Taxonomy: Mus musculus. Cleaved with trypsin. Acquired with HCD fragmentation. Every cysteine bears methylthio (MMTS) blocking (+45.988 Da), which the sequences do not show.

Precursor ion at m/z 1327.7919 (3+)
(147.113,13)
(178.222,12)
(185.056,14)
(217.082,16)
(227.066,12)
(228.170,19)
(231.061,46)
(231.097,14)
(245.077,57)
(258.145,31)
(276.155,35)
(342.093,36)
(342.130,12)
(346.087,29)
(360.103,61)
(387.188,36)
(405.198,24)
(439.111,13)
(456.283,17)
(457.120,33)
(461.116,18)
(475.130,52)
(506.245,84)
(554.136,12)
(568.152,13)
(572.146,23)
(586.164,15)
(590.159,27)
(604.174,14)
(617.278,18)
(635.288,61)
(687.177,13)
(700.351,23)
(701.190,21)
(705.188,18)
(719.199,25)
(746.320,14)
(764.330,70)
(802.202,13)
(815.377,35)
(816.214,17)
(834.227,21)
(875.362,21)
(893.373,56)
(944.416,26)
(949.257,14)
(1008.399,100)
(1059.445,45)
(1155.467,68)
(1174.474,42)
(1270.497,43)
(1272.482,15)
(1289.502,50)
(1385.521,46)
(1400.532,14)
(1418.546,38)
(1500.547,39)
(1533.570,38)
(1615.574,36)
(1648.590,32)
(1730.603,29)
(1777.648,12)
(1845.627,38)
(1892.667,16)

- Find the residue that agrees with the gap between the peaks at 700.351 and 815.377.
  A gap of 115.026 fits aspartate (D), residue mass 115.027.

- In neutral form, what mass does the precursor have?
  The calculation (m/z − 1.00728) × 3 returns 3980.354 Da.

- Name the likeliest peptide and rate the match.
  VKLDEDDEDDDEDDEDDEDDDDDDFDEEETEEK 99%

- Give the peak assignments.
  147.113 → y1
217.082 → internal DE-CO
227.066 → internal DE-H2O
228.170 → b2
231.061 → internal DD
231.097 → internal ET
245.077 → internal DE
258.145 → y2-H2O
276.155 → y2
342.093 → internal DED-H2O
346.087 → internal DDD
360.103 → internal DED
387.188 → y3-H2O
405.198 → y3
456.283 → b4
461.116 → internal DDDD
475.130 → internal DEDD
506.245 → y4
617.278 → y5-H2O
635.288 → y5
700.351 → b6
746.320 → y6-H2O
764.330 → y6
815.377 → b7
875.362 → y7-H2O
893.373 → y7
944.416 → b8
1008.399 → y8
1059.445 → b9
1155.467 → y9
1174.474 → b10
1270.497 → y10
1272.482 → b11-NH3
1289.502 → b11
1385.521 → y11
1400.532 → b12-H2O
1418.546 → b12
1500.547 → y12
1533.570 → b13
1615.574 → y13
1648.590 → b14
1730.603 → y14
1777.648 → b15
1845.627 → y15
1892.667 → b16